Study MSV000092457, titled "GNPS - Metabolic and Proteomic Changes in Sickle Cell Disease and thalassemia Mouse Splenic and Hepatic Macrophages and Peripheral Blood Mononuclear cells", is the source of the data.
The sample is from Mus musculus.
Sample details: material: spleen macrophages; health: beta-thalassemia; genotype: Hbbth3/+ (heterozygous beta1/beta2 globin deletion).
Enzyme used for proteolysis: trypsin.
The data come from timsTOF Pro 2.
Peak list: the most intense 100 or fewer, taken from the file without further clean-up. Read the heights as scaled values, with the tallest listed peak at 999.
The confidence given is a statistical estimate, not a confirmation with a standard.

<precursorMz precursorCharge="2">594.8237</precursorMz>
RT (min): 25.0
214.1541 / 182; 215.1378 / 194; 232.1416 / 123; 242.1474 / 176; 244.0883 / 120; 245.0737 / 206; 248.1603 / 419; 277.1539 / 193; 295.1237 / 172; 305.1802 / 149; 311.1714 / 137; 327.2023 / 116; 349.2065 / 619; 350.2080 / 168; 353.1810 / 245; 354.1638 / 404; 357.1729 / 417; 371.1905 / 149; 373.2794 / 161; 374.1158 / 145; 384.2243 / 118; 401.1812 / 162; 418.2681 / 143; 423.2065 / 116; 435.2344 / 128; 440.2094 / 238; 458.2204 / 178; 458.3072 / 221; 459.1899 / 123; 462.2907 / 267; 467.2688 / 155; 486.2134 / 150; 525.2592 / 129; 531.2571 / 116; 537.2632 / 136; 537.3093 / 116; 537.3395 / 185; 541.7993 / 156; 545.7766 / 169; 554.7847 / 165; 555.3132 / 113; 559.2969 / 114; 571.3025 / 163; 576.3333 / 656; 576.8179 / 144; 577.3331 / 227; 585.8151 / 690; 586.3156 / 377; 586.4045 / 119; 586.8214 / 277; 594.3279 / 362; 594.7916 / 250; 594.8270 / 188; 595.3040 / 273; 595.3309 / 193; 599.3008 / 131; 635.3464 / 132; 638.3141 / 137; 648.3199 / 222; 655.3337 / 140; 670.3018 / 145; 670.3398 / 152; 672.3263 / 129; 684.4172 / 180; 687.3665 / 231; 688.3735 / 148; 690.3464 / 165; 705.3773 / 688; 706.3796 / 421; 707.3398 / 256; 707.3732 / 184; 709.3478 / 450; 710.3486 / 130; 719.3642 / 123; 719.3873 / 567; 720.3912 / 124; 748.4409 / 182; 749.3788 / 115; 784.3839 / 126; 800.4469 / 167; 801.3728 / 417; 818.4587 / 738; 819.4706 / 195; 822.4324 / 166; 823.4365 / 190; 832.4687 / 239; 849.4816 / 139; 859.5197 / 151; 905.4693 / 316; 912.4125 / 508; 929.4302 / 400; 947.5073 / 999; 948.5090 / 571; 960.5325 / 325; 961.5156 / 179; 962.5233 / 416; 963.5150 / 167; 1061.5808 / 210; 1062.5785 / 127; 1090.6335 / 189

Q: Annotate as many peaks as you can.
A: 248.1603 (y2+), 349.2065 (y3+), 462.2907 (y4+), 576.3333 (y5+), 705.3773 (y6+), 818.4587 (y7+), 947.5073 (y8+), 242.1474 (b2+), 371.1905 (b3+), 687.3665 (y6-H2O+), 800.4469 (y7-H2O+), 353.1810 (b3-H2O+), 354.1638 (b3-NH3+), 709.3478 (b6-H2O+), 822.4324 (b7-H2O+), 214.1541 (a2+), 585.8151 (prec-H2O++), 594.8270 (prec++), 357.1729 (int LEN), 458.2204 (int ENLT), 350.2080 (y3+ isotope), 577.3331 (y5+ isotope), 586.3156 (prec-H2O++ isotope), 586.8214 (prec-H2O++ 2nd isotope), 595.3309 (prec++ isotope), 688.3735 (y6-H2O+ isotope), 706.3796 (y6+ isotope), 710.3486 (b6-H2O+ isotope), 948.5090 (y8+ isotope)

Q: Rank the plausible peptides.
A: {"QLELENLTTK": "almost certain, 99%"}